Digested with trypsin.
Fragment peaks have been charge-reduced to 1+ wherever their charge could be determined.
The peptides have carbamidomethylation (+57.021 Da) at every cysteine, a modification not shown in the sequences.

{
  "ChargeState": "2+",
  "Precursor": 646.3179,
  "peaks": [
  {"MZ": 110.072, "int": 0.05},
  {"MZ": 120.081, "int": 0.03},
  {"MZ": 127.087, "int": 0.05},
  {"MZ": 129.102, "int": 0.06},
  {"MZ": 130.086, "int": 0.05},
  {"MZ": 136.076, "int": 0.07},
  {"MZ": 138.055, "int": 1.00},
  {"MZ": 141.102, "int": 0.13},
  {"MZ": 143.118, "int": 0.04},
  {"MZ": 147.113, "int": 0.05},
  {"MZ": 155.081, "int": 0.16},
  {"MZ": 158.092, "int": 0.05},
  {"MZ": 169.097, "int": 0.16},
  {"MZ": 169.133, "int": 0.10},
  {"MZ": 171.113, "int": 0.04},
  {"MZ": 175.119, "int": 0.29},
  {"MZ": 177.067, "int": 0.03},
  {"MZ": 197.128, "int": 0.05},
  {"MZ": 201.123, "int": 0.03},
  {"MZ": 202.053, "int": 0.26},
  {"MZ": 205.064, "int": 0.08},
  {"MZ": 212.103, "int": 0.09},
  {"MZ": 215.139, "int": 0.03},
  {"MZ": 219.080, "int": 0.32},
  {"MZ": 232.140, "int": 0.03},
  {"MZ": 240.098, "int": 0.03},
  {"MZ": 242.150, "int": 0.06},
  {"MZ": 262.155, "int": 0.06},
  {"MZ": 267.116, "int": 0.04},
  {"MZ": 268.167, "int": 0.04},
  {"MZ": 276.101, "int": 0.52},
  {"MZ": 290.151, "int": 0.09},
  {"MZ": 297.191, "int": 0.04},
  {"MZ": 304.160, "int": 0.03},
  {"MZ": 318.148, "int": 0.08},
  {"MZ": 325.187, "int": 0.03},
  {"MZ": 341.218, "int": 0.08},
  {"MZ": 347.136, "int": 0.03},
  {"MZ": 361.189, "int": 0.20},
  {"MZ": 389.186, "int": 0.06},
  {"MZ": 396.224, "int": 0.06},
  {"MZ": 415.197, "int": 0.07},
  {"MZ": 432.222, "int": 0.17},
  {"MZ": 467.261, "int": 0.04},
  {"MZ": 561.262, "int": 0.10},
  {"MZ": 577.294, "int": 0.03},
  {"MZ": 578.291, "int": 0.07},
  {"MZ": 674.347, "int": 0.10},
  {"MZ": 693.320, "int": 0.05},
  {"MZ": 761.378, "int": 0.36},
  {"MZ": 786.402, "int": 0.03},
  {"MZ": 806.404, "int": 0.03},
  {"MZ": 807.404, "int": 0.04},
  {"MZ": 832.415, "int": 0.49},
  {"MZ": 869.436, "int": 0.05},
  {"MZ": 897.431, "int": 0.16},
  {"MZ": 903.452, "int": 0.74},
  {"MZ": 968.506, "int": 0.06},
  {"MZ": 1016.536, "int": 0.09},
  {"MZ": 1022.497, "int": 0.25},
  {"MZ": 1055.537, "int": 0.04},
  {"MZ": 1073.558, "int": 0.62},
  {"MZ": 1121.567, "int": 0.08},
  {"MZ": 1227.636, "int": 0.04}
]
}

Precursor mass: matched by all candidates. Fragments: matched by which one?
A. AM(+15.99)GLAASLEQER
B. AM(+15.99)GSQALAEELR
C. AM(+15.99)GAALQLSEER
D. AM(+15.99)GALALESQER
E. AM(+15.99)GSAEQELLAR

Choice A, AM(+15.99)GLAASLEQER. In terms of matched b and y ions, the counts are 13 for A, 5 for B, 8 for C, 10 for D and 5 for E.

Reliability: 99%
Peak identities:
903.452 y8
1073.558 y10
276.101 b3
832.415 y7
761.378 y6
219.080 b2
175.119 y1
361.189 a4
432.222 y3
155.081 b2-64
561.262 y4
674.347 y5
1016.536 y9
212.103 b3-64
318.148 internal-M(+15.99)GL
205.064 internal-M(+15.99)G
415.197 y3-17
396.224 b5-64
389.186 b4
242.150 internal-GLA
158.092 y1-17
171.113 internal-GL
143.118 internal-GL-28
467.261 b6-64
325.187 b4-64
201.123 internal-SL
304.160 y2